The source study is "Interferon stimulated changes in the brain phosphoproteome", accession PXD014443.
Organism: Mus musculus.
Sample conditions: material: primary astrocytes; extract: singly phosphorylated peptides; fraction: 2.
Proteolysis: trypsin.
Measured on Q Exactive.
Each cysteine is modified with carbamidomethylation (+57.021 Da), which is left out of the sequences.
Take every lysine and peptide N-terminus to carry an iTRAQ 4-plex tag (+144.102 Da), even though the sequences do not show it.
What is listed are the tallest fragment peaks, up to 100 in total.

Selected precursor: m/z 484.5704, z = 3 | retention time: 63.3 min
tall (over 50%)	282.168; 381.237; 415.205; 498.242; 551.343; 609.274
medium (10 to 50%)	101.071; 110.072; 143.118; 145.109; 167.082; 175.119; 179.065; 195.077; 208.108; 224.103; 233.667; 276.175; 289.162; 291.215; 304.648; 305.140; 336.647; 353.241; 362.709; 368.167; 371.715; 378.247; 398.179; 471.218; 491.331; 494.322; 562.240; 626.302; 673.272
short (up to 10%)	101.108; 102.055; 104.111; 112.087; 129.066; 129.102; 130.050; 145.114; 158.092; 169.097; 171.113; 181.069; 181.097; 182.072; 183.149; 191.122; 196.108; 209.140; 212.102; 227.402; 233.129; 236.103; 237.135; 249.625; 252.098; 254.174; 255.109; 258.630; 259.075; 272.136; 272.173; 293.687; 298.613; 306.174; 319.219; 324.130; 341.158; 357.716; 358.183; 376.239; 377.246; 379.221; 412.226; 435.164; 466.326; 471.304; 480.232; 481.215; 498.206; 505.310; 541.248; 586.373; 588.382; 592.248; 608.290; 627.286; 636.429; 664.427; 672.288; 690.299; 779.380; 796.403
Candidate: HVIGLQM[Oxidation]GS[Phospho]NR (99%)
Elemental formula: C54[13C]3H99N19[15N]O20PS
Mass error: +1.4 ppm
Intensity explained: 51%
Bond coverage: 7 of 10
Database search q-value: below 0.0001
Protein match: Transgelin (Tagln, P37804)
Protein positions: 173-183
Species: Mus musculus
Peak identities: {"y1": 175.12, "y2": 289.16, "b1": 282.17, "b2": 381.24, "b2++": 191.12, "b3": 494.32, "b4": 551.34, "b4++": 276.18, "b5": 664.43, "y1-NH3": 158.09, "y2-NH3": 272.14, "y3-H3PO4": 358.18, "y4-H3PO4": 415.21, "y4-H3PO4++": 208.11, "y5-H3PO4": 562.24, "y6-H3PO4": 690.30, "a1": 254.17, "a2": 353.24, "a3": 466.33, "a5": 636.43, "internal IG-CO": 143.12, "internal IG": 171.11, "imm. Q": 101.07, "imm. H": 110.07, "imm. R-NH3": 112.09, "whole tag": 145.11}